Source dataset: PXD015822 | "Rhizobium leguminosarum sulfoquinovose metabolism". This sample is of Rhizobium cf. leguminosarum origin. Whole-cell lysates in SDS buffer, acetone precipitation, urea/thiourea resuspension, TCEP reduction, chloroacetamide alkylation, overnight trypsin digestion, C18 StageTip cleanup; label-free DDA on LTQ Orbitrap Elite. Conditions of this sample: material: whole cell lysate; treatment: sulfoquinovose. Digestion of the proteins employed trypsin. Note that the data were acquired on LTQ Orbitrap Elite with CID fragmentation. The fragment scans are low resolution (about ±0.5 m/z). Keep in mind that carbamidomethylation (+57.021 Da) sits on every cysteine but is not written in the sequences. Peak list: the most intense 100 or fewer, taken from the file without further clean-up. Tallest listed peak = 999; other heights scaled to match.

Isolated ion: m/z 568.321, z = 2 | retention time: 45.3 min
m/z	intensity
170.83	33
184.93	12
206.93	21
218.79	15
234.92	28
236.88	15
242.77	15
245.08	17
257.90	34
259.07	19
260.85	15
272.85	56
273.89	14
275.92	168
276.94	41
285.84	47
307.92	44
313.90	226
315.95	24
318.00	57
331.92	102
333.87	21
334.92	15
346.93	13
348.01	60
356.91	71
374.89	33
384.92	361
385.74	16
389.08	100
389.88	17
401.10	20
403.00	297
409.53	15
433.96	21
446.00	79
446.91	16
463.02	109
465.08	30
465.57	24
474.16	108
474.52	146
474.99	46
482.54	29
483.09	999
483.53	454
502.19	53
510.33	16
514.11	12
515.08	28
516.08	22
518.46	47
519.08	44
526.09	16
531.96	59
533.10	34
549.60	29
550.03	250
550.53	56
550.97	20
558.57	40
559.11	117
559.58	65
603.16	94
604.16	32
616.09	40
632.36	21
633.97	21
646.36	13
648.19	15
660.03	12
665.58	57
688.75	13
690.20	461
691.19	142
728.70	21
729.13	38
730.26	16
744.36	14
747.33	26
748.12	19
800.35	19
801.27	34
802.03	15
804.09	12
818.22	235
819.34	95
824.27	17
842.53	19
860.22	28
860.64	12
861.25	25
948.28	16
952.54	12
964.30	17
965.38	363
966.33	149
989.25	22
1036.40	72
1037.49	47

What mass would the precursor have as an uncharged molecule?
1134.627 Da, the result of (m/z minus 1.00728) times 2.

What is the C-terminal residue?
K = lysine.

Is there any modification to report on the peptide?
Nope.

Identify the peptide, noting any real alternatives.
1) VAFQSTIIEK 99%

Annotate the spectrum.
ion	m/z
y2	275.92
y3	389.08
y4	502.19
y5	603.16
y6	690.20
y7	818.22
y8	965.38
y8^2+	483.09
y9	1036.40
b3	318.00
b4	446.00
b5	533.10
b7	747.33
b8	860.22
b9	989.25
y7-NH3	801.27
y8-H2O^2+	474.16
b5-H2O	515.08
b6-H2O	616.09
b7-H2O	729.13
prec-H2O^2+	559.11
y3 13C	389.88
b4 13C	446.91
y5 13C	604.16
y6 13C	691.19
y7 13C	819.34
y8 13C	966.33
y9 13C	1037.49

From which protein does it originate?
Rieske (2Fe-2S) protein (A4A59_17340, A0A154IJ46, Rhizobium leguminosarum), residues 179 to 188 (not unique: other genes encoding it, 18).

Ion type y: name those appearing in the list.
y2, y3, y4, y5, y6, y7, y8 and y9.

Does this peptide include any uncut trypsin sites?
None were missed.